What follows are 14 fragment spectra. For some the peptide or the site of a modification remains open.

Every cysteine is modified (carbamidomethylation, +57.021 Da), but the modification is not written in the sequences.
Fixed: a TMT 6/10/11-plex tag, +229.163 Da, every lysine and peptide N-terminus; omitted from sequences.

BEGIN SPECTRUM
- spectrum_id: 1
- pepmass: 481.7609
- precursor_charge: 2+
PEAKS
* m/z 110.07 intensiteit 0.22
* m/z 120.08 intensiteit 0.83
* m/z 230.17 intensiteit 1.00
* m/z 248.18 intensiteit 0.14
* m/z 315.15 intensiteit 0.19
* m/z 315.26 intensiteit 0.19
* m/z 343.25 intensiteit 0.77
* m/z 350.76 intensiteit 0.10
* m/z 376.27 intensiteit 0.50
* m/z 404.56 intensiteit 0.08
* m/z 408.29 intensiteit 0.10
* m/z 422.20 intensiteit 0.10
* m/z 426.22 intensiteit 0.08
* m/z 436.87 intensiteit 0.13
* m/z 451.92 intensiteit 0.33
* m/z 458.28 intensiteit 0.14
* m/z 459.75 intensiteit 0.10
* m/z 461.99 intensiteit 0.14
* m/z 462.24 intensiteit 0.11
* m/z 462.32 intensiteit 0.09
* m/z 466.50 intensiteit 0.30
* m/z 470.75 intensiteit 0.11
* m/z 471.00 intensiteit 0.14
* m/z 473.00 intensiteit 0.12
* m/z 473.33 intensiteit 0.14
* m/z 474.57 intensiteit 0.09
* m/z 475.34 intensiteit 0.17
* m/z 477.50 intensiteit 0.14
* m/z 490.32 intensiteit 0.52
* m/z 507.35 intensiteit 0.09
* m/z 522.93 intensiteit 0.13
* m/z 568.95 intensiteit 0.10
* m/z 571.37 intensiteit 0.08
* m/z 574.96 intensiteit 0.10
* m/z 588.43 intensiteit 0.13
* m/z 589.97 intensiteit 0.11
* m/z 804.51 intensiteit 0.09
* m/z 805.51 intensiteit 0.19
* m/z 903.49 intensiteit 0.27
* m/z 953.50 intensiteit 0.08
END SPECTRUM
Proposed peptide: not identified

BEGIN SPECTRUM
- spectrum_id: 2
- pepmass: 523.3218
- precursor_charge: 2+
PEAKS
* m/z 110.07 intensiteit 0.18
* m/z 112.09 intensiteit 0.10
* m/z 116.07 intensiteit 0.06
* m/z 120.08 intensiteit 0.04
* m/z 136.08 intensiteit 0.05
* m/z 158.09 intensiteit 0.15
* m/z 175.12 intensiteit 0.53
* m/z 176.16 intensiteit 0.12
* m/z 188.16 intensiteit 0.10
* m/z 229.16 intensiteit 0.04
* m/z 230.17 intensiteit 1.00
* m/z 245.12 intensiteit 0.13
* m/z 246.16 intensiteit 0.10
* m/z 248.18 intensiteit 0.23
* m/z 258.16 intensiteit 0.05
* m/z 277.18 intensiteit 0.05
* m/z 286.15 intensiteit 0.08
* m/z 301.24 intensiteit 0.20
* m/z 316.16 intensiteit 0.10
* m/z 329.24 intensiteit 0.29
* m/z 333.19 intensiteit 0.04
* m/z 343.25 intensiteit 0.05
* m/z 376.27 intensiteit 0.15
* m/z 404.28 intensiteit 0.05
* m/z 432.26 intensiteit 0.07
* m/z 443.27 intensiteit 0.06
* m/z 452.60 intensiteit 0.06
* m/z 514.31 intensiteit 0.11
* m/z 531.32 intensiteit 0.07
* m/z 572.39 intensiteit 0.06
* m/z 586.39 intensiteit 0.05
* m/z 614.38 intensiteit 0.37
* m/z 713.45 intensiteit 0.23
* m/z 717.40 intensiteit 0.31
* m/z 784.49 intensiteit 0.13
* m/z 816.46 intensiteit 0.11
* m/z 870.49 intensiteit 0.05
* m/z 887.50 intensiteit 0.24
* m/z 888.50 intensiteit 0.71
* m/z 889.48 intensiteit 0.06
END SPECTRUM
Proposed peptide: VWVVASR - very strong
Identified fragments:
230.17: tag ion
175.12: y_1
614.38: b_3
717.40: y_6
329.24: b_1
713.45: b_4
301.24: a_1
158.09: y_1-NH3
245.12: y_2-NH3
784.49: b_5
514.31: prec-H2O^2+
112.09: immonium R-NH3
316.16: y_3-NH3
286.15: internal WV
531.32: y_5
432.26: y_4
586.39: a_3
258.16: internal WV-CO
333.19: y_3

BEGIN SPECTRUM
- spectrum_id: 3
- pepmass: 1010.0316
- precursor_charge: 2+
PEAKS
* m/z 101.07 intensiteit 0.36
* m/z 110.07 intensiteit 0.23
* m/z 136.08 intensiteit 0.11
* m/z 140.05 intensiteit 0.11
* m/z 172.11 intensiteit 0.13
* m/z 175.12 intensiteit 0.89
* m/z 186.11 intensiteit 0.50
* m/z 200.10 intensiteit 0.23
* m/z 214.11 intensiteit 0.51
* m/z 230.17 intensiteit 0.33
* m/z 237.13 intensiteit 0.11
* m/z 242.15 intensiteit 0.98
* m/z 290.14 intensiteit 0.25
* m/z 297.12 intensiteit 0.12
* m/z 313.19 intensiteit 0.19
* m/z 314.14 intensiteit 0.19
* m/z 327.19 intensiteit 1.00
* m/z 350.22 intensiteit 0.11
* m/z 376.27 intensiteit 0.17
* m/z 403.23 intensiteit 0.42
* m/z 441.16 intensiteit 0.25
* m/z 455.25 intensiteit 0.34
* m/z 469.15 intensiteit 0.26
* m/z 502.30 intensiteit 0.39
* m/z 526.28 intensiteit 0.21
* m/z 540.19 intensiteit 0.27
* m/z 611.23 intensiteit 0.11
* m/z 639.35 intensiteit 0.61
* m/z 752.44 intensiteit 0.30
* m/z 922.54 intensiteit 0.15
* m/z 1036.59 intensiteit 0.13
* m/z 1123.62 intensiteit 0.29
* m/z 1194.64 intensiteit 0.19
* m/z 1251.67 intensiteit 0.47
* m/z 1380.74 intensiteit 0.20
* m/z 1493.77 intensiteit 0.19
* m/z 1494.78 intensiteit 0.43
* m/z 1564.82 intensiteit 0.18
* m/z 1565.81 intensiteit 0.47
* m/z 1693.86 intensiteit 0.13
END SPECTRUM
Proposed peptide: unassigned

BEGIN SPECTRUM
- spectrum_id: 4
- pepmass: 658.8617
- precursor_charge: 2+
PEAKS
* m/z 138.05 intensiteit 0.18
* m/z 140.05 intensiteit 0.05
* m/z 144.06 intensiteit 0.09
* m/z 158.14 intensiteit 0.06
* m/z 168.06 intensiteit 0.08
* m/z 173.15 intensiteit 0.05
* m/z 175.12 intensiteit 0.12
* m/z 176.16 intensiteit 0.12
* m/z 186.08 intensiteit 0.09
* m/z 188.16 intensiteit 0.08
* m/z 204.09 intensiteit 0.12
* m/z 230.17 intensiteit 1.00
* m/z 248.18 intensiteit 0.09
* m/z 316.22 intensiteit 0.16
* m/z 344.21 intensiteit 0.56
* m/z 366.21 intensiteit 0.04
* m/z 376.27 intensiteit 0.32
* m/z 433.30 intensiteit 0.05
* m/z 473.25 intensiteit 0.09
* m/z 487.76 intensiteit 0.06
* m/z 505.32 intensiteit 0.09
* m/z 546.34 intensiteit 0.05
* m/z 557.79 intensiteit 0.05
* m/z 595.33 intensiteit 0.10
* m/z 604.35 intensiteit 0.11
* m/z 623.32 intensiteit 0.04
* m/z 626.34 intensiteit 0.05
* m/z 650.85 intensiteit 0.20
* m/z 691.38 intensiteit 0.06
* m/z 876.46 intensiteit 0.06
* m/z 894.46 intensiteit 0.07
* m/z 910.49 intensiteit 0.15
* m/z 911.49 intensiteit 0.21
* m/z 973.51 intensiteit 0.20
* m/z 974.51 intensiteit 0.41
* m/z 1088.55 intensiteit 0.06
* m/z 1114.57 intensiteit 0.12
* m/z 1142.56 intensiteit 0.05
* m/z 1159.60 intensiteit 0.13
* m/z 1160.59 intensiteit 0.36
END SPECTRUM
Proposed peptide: NPGQGEEK - moderate
Identified fragments:
230.17: tag ion
344.21: b_1
376.27: y_1
973.51: y_7
316.22: a_1
505.32: y_2
691.38: y_4
876.46: y_6
626.34: b_4

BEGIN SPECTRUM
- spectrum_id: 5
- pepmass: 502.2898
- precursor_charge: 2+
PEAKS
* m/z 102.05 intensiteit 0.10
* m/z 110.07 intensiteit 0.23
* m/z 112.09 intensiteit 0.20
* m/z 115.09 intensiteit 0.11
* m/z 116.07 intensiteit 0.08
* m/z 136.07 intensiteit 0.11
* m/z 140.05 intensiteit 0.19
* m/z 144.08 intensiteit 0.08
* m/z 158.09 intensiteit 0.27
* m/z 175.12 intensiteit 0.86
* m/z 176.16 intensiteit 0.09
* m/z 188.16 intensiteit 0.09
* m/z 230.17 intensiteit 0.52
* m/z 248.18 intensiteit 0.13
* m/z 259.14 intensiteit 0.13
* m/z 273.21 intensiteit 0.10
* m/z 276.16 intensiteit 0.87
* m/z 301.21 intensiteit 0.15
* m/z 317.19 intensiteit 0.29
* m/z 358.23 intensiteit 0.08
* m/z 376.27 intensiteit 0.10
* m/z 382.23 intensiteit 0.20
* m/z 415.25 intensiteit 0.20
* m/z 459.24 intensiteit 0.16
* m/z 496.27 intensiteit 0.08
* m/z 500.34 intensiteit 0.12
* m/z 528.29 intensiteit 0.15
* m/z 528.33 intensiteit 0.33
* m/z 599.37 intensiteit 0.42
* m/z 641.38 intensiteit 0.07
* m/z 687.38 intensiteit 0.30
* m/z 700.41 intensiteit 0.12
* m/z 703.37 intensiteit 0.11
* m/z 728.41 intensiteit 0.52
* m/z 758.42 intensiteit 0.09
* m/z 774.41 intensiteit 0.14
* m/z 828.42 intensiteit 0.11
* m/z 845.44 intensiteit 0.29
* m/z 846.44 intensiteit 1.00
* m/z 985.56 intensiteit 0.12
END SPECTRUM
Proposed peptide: ANLAETR - strong
Identified fragments:
276.16: y_2
175.12: y_1
230.17: tag ion
728.41: b_5
599.37: b_4
528.33: b_3
158.09: y_1-NH3
112.09: immonium R-NH3
415.25: b_2
301.21: b_1
259.14: y_2-NH3
700.41: a_5
500.34: a_3
703.37: y_6
102.05: immonium E
273.21: a_1

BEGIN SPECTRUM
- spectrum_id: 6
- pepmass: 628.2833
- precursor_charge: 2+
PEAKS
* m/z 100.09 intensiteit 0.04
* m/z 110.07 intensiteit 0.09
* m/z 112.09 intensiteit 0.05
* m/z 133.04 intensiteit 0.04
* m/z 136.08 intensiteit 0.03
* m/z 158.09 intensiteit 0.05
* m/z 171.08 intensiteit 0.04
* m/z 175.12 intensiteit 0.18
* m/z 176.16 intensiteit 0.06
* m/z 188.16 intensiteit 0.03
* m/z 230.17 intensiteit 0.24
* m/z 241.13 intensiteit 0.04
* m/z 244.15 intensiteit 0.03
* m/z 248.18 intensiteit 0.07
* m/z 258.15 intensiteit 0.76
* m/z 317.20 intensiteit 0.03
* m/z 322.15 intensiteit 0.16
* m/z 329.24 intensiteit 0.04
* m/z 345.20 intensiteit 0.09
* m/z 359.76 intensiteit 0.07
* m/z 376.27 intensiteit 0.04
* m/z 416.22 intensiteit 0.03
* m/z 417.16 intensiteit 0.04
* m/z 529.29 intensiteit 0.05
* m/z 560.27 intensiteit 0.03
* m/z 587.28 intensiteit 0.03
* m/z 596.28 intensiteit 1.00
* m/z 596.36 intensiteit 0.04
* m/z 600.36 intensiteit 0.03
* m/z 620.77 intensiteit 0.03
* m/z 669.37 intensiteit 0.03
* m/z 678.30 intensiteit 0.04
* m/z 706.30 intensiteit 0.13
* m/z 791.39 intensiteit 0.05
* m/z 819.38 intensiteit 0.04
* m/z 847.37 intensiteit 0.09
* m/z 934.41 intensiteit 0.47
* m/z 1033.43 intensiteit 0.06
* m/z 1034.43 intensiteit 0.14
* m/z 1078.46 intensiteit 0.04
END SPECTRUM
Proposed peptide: no peptide assigned

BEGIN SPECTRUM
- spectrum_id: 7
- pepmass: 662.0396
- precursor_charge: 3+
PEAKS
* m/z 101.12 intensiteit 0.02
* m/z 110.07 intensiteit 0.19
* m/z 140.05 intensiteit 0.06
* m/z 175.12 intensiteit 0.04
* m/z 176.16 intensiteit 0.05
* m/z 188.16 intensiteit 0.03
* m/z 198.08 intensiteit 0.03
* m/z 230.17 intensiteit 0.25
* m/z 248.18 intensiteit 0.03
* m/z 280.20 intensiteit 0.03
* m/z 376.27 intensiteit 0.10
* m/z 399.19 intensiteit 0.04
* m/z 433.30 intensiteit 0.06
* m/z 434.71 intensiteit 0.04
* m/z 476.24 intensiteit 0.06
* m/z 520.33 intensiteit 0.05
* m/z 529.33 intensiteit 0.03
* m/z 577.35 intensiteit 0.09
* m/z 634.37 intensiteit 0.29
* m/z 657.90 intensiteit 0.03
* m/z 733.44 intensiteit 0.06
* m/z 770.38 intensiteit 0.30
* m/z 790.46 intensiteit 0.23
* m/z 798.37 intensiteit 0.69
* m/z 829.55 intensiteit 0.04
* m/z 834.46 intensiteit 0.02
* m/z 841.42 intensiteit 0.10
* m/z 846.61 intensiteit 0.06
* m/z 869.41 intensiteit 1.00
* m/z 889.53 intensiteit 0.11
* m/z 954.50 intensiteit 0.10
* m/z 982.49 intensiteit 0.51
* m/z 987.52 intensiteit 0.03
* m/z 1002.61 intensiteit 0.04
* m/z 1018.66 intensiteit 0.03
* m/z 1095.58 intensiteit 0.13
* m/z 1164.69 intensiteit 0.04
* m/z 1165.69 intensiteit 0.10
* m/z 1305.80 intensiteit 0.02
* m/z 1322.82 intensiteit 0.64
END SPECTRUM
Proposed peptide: MDQGHALLVGVGGSGK - very strong
Identified fragments:
869.41: b_6
798.37: b_5
982.49: b_7
770.38: a_5
634.37: y_5
230.17: tag ion
790.46: y_7
110.07: immonium H
1095.58: b_8
889.53: y_8
954.50: a_7
841.42: a_6
376.27: y_1
577.35: y_4
733.44: y_6
476.24: b_2
433.30: y_2
520.33: y_3
1002.61: y_9

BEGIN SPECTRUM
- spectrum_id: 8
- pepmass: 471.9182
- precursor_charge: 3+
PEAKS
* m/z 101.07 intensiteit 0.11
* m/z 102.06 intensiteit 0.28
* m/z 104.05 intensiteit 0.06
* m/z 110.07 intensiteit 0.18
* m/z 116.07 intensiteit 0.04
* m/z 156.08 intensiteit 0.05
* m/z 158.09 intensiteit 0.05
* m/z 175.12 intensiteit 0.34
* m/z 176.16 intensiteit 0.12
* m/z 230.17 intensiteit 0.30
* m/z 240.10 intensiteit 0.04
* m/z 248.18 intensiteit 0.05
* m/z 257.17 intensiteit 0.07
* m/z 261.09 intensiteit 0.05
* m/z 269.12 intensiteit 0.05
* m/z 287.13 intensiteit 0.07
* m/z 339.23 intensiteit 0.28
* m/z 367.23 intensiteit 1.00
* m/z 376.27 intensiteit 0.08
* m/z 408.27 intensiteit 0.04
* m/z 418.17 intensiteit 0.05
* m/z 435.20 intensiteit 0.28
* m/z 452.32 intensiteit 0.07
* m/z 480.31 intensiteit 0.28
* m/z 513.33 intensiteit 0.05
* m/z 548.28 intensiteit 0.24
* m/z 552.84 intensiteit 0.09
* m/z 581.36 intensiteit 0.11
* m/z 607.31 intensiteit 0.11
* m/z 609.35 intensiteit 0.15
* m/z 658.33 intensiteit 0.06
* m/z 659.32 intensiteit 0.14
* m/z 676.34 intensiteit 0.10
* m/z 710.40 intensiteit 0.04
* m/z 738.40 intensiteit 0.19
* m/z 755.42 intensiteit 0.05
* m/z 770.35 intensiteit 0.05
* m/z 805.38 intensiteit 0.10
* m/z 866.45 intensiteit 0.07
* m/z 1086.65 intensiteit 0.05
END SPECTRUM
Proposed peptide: HLEEQLMER - very strong
Identified fragments:
367.23: b_1
175.12: y_1
230.17: tag ion
480.31: b_2
435.20: y_3
339.23: a_1
102.06: immonium E
548.28: y_4
738.40: b_4
110.07: immonium H
609.35: b_3
659.32: y_5-NH3
101.07: immonium Q
581.36: a_3
676.34: y_5
805.38: y_6
452.32: a_2
866.45: b_5
287.13: y_2-NH3
104.05: immonium M
658.33: y_5-H2O
418.17: y_3-NH3
261.09: internal ME
158.09: y_1-NH3
710.40: a_4

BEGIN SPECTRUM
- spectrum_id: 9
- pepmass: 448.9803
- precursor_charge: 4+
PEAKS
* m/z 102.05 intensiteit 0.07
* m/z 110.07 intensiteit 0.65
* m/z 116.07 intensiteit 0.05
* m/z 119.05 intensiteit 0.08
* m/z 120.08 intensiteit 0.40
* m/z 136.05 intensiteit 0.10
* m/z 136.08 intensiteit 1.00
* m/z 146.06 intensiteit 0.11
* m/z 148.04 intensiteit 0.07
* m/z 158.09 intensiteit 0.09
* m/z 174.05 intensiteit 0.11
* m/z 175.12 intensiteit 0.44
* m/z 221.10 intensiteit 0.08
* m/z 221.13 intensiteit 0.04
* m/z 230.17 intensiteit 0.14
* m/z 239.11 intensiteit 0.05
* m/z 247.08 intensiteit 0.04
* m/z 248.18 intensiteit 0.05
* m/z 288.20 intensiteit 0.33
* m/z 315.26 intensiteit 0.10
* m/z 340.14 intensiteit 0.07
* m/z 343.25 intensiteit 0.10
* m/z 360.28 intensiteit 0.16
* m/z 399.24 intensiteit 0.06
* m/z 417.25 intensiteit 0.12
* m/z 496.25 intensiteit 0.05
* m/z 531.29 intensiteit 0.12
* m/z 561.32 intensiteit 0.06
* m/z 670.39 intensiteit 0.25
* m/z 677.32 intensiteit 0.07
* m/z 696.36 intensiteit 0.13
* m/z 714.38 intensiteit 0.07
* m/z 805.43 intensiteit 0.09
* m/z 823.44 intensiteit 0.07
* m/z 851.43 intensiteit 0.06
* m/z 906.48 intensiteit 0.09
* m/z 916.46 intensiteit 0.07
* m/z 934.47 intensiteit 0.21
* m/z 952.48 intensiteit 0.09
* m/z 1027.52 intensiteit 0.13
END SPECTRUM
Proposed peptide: none found

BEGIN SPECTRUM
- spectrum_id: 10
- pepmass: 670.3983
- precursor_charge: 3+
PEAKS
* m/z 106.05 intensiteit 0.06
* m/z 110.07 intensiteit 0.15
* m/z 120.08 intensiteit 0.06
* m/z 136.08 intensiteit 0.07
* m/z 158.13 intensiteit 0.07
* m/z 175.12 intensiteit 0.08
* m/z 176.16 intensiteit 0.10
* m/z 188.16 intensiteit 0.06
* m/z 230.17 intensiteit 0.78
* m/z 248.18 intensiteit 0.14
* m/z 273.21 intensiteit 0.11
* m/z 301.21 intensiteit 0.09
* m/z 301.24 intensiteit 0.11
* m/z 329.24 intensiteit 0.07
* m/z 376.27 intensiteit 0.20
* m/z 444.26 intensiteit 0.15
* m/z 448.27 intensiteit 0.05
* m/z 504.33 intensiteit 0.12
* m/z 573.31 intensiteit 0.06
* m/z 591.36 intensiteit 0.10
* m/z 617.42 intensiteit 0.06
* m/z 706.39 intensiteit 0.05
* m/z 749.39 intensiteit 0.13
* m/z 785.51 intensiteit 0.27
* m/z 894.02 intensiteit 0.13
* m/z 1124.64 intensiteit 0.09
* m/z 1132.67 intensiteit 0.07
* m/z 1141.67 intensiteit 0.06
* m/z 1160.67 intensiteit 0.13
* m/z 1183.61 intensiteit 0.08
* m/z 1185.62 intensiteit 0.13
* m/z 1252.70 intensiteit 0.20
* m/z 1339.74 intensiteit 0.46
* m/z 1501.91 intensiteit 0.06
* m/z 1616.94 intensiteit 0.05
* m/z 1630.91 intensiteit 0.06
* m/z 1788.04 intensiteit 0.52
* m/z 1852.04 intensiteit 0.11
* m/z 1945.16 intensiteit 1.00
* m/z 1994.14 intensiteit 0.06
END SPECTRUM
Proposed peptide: VDEM(ox)FKPALQK - strong
Identified fragments:
230.17: tag ion
785.51: y_5
376.27: y_1
444.26: b_2
1160.67: b_6-CH4SO
504.33: y_2
301.24: a_1
329.24: b_1
120.08: immonium F
617.42: y_3
1501.91: y_9-CH4SO
573.31: b_3
1616.94: y_10-CH4SO

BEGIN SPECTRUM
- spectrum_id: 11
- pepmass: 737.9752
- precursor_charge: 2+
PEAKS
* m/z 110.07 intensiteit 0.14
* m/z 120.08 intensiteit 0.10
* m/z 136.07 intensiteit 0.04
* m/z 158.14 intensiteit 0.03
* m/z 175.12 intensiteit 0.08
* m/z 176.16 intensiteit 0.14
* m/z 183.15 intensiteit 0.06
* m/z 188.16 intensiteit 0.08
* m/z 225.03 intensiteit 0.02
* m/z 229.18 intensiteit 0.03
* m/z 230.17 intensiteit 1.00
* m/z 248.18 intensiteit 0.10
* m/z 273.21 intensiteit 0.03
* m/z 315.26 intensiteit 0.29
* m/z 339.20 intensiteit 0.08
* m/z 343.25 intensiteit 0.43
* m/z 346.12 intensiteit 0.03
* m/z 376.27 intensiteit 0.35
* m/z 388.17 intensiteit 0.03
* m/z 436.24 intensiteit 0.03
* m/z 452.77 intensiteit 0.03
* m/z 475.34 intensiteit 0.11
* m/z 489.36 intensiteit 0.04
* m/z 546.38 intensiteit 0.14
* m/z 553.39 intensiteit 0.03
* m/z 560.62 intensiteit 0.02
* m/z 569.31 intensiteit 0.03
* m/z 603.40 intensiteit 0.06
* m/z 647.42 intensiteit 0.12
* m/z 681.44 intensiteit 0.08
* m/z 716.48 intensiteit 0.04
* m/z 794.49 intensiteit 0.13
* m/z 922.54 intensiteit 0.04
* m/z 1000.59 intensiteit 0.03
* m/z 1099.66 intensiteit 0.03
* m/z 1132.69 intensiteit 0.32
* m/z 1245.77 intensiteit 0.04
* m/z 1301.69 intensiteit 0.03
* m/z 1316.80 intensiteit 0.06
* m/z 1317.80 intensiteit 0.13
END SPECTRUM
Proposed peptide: LPLQFTAVK - strong
Identified fragments:
230.17: tag ion
343.25: b_1
376.27: y_1
1132.69: y_8
315.26: a_1
546.38: y_3
794.49: y_5
647.42: y_4
475.34: y_2
120.08: immonium F
339.20: internal PLQ
681.44: b_4
922.54: y_6
1099.66: b_8
1000.59: b_7
553.39: b_3
452.77: y_6-H2O^2+

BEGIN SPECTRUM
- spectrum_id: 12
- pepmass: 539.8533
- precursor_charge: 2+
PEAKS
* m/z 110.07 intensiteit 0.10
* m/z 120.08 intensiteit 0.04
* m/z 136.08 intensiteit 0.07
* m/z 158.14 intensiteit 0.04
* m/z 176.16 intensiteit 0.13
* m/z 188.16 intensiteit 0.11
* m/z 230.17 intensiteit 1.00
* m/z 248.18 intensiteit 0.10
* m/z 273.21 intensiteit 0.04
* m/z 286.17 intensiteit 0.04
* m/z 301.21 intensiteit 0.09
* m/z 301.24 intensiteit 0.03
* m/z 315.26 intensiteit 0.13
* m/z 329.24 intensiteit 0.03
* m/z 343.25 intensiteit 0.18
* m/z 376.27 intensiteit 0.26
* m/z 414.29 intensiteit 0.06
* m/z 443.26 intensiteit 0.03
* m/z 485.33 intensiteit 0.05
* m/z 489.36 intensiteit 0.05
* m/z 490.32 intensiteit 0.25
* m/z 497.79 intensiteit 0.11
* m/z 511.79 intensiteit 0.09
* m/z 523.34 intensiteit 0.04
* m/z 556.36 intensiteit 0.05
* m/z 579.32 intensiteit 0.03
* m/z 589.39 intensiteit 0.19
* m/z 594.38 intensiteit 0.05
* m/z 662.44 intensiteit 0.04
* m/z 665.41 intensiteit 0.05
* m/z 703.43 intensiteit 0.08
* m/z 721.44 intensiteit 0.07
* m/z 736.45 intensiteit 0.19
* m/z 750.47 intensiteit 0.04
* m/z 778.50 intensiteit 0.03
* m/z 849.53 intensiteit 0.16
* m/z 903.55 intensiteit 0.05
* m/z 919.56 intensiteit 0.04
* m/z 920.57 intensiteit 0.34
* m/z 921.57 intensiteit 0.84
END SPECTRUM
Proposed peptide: unassigned

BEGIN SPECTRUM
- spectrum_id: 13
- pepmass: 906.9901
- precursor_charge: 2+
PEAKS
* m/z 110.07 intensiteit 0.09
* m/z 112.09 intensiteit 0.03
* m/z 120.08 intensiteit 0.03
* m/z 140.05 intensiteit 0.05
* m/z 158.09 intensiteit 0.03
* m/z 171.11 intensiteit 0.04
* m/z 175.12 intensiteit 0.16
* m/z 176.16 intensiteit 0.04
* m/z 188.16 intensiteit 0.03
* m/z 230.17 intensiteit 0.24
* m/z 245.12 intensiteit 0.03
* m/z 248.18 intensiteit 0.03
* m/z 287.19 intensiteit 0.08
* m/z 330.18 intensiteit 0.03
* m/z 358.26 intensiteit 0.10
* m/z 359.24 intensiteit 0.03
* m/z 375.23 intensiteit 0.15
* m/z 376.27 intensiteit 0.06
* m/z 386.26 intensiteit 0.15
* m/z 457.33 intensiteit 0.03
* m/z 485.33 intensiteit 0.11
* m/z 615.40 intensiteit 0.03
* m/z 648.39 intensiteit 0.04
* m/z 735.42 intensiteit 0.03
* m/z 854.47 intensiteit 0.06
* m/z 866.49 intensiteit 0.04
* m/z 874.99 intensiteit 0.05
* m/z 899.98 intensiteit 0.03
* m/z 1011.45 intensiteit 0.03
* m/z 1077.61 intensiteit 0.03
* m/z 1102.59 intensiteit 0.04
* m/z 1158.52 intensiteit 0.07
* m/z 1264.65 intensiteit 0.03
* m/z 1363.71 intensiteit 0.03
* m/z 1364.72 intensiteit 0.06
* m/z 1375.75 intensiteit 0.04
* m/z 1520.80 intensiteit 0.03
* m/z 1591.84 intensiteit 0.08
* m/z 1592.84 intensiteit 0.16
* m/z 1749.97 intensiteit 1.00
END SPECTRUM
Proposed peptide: GVVYSATLGM(ox)VDISR - strong
Identified fragments:
230.17: tag ion
175.12: y_1
375.23: y_3
386.26: b_2
485.33: b_3
358.26: a_2
287.19: b_1
874.99: prec-CH4SO^2+
648.39: b_4
1077.61: b_9
457.33: a_3
1264.65: y_12-CH4SO
158.09: y_1-NH3
245.12: y_2-NH3
735.42: b_5
112.09: immonium R-NH3
1363.71: y_13-CH4SO

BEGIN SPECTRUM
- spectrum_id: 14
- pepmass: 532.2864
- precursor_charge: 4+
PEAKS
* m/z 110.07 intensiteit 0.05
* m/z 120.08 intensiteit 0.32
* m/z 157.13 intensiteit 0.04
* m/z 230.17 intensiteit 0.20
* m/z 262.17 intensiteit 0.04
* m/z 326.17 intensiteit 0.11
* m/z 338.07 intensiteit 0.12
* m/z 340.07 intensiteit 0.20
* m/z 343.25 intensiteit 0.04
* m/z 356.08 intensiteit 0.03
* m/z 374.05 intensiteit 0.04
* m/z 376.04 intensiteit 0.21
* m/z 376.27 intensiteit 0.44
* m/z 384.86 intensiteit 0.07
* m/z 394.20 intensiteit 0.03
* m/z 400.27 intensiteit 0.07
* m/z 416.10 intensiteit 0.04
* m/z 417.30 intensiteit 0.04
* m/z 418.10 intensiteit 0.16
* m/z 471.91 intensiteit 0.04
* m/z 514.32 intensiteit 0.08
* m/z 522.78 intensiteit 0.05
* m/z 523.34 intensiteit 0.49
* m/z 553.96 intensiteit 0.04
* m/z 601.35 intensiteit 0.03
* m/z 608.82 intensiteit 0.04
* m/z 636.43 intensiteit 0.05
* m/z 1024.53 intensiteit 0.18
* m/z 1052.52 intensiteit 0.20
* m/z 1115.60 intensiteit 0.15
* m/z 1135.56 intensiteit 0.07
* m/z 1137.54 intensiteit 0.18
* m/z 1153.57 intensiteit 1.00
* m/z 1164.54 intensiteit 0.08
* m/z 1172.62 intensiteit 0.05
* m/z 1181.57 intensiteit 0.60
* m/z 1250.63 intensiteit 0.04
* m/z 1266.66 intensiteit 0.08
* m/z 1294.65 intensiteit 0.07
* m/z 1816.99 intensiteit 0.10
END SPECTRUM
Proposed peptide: none found

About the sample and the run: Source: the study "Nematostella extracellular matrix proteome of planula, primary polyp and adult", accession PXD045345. The sample material stems from Nematostella vectensis. Proteolytic enzyme: trypsin. Instrument for these spectra: Q Exactive.